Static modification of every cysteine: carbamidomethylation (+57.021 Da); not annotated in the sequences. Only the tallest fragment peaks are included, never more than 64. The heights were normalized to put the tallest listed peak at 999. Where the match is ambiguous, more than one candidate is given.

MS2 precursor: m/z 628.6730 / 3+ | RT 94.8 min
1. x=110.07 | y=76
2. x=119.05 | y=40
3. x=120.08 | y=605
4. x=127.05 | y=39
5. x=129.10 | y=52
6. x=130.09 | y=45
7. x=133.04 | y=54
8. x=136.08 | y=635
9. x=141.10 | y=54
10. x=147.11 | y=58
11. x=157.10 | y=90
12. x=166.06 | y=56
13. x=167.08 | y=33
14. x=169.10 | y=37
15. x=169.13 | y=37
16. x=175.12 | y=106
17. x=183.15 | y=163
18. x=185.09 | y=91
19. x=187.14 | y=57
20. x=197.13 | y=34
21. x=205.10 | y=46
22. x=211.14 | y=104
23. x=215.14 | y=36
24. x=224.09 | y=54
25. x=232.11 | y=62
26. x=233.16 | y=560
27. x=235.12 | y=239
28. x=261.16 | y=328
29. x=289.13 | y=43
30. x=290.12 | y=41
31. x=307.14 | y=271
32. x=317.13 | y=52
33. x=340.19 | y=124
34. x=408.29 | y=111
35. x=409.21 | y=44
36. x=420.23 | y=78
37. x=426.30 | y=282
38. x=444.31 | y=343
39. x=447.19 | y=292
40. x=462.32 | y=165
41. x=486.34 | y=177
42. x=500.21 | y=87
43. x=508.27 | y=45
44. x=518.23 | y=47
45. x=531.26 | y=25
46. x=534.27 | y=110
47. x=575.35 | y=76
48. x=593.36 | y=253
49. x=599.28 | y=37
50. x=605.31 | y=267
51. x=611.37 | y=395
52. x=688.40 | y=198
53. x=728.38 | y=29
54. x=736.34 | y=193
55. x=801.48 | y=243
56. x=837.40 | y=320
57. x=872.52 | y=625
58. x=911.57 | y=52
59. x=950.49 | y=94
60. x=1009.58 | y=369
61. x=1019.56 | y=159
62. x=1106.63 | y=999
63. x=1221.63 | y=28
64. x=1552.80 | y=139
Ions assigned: 175.12 y_1 +R; 486.34 y_4 +LVV; 688.40 y_6 +SD; 801.48 y_7 +L; 872.52 y_8 +A; 1009.58 y_9 +H; 1106.63 y_10 +P; 728.38 y_13^2 +SFD; 1552.80 y_14 +P; 261.16 b_2 +FL; 233.16 a_2; 141.10 int. AP-28; 157.10 int. PS-28; 167.08 int. PS-18; 169.10 int. AP; 185.09 int. PS; 235.12 int. PH; 447.19 int. PSFD; 110.07 H immonium; 120.08 F immonium
Call: FLAPSFDPHALSDLVVR
Confidence: confident
PTMs: none; Chemical formula: C88H134N22O24; Calculated monoisotopic mass: 1882.9941 Da; Precursor error: +1.6 ppm; Bond coverage: 10 of 16; Taxon: Apis mellifera; Stretches of unproven order: F1-L2, S5-D7, S12-D13, L14-V16
Probable second peptide in the scan: GDYPLECVLTMANICK, 3+, precursor 628.63. Ions: 147.11 y_1; 307.14 y_2; 420.23 y_3; 605.31 y_5; 736.34 y_6; 837.40 y_7

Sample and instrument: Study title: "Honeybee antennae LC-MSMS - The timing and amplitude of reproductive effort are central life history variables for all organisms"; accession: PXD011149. Organism(s): Apis mellifera. Digestion of the proteins employed trypsin. Source instrument: Q Exactive.